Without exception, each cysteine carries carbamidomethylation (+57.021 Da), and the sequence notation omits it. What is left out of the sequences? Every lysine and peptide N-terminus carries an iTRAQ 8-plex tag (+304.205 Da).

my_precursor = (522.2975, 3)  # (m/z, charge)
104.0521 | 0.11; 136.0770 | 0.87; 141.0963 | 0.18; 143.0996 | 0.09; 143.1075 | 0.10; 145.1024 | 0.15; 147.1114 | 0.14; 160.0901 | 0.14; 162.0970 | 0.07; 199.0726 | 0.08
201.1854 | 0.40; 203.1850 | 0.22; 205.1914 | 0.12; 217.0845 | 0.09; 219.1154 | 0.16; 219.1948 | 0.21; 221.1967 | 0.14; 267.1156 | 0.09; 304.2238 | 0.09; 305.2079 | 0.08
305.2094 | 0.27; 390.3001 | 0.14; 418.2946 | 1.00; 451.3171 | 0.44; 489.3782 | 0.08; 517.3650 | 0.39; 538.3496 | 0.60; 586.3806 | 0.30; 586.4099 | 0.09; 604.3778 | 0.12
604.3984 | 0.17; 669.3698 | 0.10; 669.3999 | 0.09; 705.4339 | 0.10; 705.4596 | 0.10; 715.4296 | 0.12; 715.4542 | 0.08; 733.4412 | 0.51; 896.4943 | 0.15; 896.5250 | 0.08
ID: LVSEYMSK
Confidence in the match: 0.99
Formula: C56[13C]14H117N15[15N]2O20S
Calculated mass: 1563.8792 Da
Share of listed intensity explained: 59%
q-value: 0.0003
Protein's organism: Mus musculus
Measured neutral mass: 1563.871 Da
Fragment ions: b1 (418.2946) | imm(Y) (136.0770) | y2 (538.3496) | b4 (733.4412) | y1 (451.3171) | b2 (517.3650) | b3-H2O (586.3806) | b3 (604.3984) | b5 (896.4943) | a1 (390.3001) | b4-H2O (715.4296) | imm(M) (104.0521) | y3 (669.3999) | a2 (489.3782)

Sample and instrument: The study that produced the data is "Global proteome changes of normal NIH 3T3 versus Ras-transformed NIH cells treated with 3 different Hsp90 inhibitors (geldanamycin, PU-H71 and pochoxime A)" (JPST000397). Taxonomy: Mus musculus. Experimental condition: material: cultured fibroblast cells; time: 24 h treatment; medium: DMEM with 10% fetal bovine serum; mixed in run: normal NIH-3T3 and Ras-transformed NIH-3T3 cells treated with vehicle (DMSO), geldanamycin, PU-H71 or pochoxime A. Protein cleavage by trypsin. Spectrometer: TripleTOF 5600.